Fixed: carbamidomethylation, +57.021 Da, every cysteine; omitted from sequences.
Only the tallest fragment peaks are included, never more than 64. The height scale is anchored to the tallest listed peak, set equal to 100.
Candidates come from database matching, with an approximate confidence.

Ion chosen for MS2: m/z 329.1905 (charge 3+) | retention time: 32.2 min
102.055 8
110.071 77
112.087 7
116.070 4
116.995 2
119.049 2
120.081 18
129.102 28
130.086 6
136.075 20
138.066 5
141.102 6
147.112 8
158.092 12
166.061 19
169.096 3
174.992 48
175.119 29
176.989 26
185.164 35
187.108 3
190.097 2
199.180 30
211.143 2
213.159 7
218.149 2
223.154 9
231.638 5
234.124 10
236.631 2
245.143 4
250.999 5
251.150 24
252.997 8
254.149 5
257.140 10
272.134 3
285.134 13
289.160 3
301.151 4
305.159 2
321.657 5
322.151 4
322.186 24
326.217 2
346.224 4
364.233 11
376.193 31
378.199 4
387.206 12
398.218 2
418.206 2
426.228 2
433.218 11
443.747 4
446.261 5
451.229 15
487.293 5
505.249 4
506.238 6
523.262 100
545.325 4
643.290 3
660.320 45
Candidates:
#1 VLIHFSNR: very strong, 99%
Modified residues: none
Formula: C45H72N14O11
Monoisotopic mass: 984.5505 Da
Share of listed intensity explained: 58%
Backbone bonds with an ion: 7 of 7
From protein: PH and SEC7 domain-containing protein 3 (PSD3, Q9NYI0)
Species: Homo sapiens
Neutral mass: 984.550 Da
Order taken from the database: none
Annotated peaks: 110.071 [imm(H)] | 112.087 [imm(R-NH3)] | 120.081 [imm(F)] | 158.092 [y1-NH3] | 175.119 [y1] | 185.164 [a2] | 213.159 [b2] | 223.154 [int(IH-CO)] | 251.150 [int(IH)] | 257.140 [int(HF-CO)] | 272.134 [y2-NH3] | 285.134 [int(HF)] | 289.160 [y2] | 321.657 [y5-H2O++] | 322.151 [y5-NH3++] | 364.233 [int(LIH)] | 376.193 [y3] | 378.199 [y6-H2O++] | 387.206 [y6++] | 398.218 [int(IHF)] | 443.747 [y7++] | 505.249 [y4-H2O] | 506.238 [y4-NH3] | 523.262 [y4] | 643.290 [y5-NH3] | 660.320 [y5]

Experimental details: Sample species: Homo sapiens. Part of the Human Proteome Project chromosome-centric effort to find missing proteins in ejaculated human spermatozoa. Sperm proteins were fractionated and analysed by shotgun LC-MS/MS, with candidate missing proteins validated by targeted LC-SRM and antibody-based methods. Experimental condition: material: ejaculated spermatozoa. Protein cleavage by trypsin. Peptides were fragmented with HCD.